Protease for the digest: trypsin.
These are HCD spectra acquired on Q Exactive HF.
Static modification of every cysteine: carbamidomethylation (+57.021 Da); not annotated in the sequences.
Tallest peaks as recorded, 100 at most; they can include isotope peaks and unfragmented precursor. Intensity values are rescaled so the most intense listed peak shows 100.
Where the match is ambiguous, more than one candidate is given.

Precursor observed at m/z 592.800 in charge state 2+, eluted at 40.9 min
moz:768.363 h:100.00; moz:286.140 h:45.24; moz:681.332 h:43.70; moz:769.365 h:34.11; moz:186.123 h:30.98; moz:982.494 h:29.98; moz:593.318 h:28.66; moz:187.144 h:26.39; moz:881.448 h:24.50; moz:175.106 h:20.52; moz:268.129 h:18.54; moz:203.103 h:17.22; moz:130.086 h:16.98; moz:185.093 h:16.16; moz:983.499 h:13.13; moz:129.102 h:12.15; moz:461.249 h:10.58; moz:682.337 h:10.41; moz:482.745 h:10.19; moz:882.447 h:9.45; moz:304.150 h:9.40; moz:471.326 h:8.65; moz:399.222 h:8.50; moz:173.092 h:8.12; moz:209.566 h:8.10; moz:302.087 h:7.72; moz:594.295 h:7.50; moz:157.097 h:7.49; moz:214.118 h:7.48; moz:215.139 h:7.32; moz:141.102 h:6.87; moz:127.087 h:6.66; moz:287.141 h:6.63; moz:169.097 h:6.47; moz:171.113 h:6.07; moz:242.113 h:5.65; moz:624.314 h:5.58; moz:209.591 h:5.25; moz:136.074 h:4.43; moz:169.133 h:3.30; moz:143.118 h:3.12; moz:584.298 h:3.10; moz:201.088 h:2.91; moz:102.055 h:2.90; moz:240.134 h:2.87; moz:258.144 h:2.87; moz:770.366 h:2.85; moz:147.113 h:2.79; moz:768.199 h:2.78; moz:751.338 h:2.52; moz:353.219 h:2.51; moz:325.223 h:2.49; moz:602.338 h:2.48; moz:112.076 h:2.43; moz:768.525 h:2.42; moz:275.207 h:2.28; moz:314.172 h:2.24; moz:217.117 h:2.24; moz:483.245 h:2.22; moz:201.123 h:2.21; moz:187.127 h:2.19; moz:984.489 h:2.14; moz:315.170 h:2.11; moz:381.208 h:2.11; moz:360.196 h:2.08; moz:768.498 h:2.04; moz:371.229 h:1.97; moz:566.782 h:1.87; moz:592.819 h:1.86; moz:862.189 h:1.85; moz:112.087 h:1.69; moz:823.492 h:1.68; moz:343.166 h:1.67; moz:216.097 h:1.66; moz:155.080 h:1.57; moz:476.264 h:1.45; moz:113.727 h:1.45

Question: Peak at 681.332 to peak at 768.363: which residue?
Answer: The gap is 87.031, which matches serine (S), residue mass 87.032.

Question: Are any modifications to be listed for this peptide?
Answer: None to report.

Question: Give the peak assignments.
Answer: 360.196 y(3) +NAR, 461.249 y(4) +T, 624.314 y(5) +Y, 681.332 y(6) +G, 768.363 y(7) +S, 881.448 y(8) +I, 982.494 y(9) +T, 203.103 b(2) +TT, 304.150 b(3) +T, 751.338 y(7)-NH3, 482.745 y(9)-H2O++, 185.093 b(2)-H2O, 286.140 b(3)-H2O, 399.222 b(4)-H2O, 175.106 a(2), 187.144 int(TI-CO), 201.123 int(IS), 215.139 int(TI), 216.097 int(TN), 240.134 int(ISG-H2O), 258.144 int(ISG), 112.087 imm R-NH3, 136.074 imm Y, 287.141 b(3)-H2O isotope, 483.245 y(9)-H2O++ isotope, 682.337 y(6) isotope, 769.365 y(7) isotope, 770.366 y(7) 2nd isotope, 882.447 y(8) isotope, 983.499 y(9) isotope

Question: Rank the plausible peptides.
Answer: TTTISGYTNAR
P(correct): 0.99

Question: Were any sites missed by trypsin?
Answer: None present.

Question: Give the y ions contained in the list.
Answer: y3, y4, y5, y6, y7, y8 and y9.

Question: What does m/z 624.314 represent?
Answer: m/z 624.314 is assigned as y(5), that is, the last 5 residues (YTNAR), charge 1+.

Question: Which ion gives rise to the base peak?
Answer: What appears at m/z 768.363 is y(7), namely the last 7 residues (SGYTNAR), charge 1+.